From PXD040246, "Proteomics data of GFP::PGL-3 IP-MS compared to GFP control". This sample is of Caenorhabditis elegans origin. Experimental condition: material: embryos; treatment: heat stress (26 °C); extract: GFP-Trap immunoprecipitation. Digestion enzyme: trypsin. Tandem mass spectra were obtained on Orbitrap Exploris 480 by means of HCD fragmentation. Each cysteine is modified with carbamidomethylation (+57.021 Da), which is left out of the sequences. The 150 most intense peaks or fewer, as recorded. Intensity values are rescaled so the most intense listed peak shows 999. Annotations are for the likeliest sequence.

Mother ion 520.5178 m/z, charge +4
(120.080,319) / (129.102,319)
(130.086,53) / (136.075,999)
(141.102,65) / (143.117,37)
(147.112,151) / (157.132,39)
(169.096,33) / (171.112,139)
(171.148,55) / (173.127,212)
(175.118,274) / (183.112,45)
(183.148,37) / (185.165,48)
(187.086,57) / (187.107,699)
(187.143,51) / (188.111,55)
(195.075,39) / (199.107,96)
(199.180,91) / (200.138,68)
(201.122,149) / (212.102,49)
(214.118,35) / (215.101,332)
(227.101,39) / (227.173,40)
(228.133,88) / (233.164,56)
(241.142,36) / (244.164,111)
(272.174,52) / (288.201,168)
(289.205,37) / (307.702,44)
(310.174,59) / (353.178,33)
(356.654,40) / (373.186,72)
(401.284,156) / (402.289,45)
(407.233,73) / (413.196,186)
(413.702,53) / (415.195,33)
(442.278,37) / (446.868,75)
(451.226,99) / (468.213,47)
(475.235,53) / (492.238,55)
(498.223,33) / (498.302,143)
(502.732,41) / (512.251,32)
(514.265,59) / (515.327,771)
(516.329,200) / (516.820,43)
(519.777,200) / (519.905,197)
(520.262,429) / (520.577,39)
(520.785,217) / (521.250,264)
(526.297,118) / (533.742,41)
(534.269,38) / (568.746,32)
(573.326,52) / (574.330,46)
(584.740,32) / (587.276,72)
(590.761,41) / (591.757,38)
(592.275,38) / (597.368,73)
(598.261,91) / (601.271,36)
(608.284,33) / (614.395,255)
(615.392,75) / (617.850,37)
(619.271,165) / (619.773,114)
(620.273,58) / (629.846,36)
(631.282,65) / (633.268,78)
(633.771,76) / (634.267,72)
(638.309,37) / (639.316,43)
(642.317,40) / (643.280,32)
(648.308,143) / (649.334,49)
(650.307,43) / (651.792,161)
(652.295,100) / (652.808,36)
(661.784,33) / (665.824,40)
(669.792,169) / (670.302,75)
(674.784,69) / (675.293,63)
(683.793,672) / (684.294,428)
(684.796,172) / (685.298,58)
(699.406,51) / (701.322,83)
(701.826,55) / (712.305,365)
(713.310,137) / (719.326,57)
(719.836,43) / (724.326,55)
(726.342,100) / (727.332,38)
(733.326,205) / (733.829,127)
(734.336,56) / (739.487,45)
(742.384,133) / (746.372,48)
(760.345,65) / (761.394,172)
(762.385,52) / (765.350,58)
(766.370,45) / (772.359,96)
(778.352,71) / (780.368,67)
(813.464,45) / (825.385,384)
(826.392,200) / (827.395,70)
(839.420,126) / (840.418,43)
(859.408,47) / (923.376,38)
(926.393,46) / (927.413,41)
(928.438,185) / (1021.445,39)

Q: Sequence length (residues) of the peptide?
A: 18 residues long.

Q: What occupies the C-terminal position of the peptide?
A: It is arginine (R).

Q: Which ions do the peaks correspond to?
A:
  175.118 y1 +R
  288.201 y2 +I
  401.284 y3 +L
  515.327 y4 +N
  614.395 y5 +V
  307.702 y5++
  199.107 b2 +TP
  592.275 b5 +M[+15.9949]VF
  498.223 b8++ +EHH
  533.742 b9++ +A
  590.761 b10++ +N
  619.271 b11++ +G
  683.793 b12++ +E
  733.326 b13++ +V
  498.302 y4-NH3
  597.368 y5-NH3
  674.784 b12-H2O++
  724.326 b13-H2O++
  171.112 a2
  620.273 internal PM[+15.9949]VFE
  120.080 imm(F)
  289.205 y2 isotope
  402.289 y3 isotope
  516.329 y4 isotope
  619.773 b11++ isotope
  684.294 b12++ isotope
  684.796 b12++ 2nd isotope
  685.298 b12++ 3rd isotope
  733.829 b13++ isotope
  734.336 b13++ 2nd isotope

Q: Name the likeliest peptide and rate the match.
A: TPM[+15.9949]VFEHHANGEVVNLIR
Conf.: confident, 99%

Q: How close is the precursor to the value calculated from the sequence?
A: Error in ppm: +2.6 (calculated m/z 520.5165).